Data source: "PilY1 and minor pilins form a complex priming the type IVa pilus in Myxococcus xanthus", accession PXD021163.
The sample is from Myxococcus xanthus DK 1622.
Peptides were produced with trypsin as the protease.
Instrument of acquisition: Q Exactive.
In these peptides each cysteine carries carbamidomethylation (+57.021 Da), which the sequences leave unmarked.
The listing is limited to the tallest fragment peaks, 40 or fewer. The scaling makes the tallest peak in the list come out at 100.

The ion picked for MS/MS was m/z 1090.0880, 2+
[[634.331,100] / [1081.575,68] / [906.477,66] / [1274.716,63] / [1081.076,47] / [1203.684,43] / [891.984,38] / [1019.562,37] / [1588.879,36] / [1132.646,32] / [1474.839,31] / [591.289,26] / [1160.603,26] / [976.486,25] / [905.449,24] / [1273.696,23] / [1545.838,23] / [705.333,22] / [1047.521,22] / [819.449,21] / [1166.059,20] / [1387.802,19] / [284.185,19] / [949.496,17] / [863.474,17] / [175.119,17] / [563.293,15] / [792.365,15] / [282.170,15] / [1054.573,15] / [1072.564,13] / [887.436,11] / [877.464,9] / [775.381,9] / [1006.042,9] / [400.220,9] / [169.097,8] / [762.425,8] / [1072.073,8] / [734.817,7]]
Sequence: APLDGHNSLAALISGKPGSAFR 99%
Molecular formula: C96H155N29O29
Precursor error: +3.2 ppm
Share of listed intensity explained: 89%
Backbone bonds with an ion: 17 of 21
Organism: Myxococcus xanthus
Precursor neutral mass: 2178.161 Da
Stretches of unproven order: P17-F21
Assigned peaks:
  169.097 b2
  175.119 y1
  563.293 a6
  591.289 b6
  634.331 y6
  705.333 b7
  762.425 y7
  792.365 b8
  819.449 y8
  863.474 y17^2
  887.436 b9-18
  891.984 y18^2
  905.449 b9
  906.477 y9
  949.496 y19^2
  976.486 b10
  1006.042 y20^2
  1019.562 y10
  1047.521 b11
  1054.573 y21^2
  1081.076 precursor-18^2
  1081.575 precursor-17^2
  1132.646 y11
  1160.603 b12
  1203.684 y12
  1273.696 b13
  1274.716 y13
  1387.802 y14
  1474.839 y15
  1545.838 b16
  1588.879 y16